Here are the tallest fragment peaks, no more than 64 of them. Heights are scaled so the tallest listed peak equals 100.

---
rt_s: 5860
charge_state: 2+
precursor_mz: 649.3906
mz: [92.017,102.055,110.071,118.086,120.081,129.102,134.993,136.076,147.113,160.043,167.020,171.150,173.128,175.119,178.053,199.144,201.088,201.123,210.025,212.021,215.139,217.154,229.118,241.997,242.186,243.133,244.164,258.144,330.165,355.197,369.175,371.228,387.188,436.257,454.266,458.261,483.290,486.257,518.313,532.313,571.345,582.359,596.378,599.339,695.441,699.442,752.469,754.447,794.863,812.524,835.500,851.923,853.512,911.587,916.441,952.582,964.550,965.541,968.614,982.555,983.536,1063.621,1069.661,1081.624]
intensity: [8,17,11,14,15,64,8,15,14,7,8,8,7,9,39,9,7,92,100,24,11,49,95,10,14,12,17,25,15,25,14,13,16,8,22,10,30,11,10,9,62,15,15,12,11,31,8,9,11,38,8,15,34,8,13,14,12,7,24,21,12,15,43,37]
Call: VETGVLKPGTVVV
P(correct): 99%
Other candidates: -
Mods: none
Cleavages seen: 9 of 12
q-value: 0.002
Precursor neutral mass: 1296.767 Da
Annotation: 118.086 y1 | 217.154 y2 | 571.345 y6 | 699.442 y7 | 812.524 y8 | 911.587 y9 | 968.614 y10 | 1069.661 y11 | 229.118 b2 | 330.165 b3 | 387.188 b4 | 486.257 b5 | 599.339 b6 | 982.555 b10 | 1081.624 b11 | 199.144 y2-H2O | 369.175 b4-H2O | 964.550 b10-H2O | 1063.621 b11-H2O | 532.313 b11-H2O²⁺ | 201.123 a2 | 458.261 a5 | 242.186 internal LK | 258.144 internal TGV | 355.197 internal PGTV | 371.228 internal TGVL | 454.266 internal PGTVV | 102.055 imm(E)

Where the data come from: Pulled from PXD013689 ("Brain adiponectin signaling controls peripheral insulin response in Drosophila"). The analysed material came from Drosophila melanogaster. Recorded for this sample: material: whole larvae lysate; extract: anti-Myc immunoprecipitation. The enzyme used for digestion was trypsin. Data acquired on Q Exactive.